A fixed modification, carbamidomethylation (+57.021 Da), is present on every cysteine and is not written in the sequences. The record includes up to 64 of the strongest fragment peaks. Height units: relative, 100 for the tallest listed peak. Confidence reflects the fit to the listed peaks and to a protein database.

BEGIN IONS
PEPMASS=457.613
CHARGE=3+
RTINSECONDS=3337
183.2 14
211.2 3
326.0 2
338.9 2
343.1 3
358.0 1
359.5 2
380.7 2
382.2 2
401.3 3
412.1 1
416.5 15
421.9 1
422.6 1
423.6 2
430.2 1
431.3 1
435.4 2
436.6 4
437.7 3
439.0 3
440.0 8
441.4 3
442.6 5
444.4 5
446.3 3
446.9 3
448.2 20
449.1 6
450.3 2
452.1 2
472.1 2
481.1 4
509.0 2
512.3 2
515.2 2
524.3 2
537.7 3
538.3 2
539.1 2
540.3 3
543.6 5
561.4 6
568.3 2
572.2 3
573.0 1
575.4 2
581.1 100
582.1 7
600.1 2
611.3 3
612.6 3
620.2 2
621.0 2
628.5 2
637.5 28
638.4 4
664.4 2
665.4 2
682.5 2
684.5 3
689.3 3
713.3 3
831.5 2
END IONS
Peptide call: PISIEAAKIPGFK - 99%
Elemental formula: C65H107N15O17
Theoretical neutral mass: 1369.7969 Da
Share of listed intensity explained: 60%
Backbone bonds with an ion: 7 of 12
Residues the ladder does not order: S3-E5, P10-K13
Peak assignments:
y11++: 581.1
y12++: 637.5
y4+: 448.2
y8++: 416.5
a2+: 183.2
y4+ M+1: 449.1
y5+: 561.4
b5+: 540.3
b2+: 211.2
b6+: 611.3
y8+: 831.5
b7+: 682.5

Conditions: Sample details: organism: Azotobacter chroococcum; strain: NCIMB 8003; material: cells. Protease: trypsin. Mass spectrometer: Orbitrap Fusion. Fragmentation method: CID. Expect fragment mass errors of up to 0.5 m/z.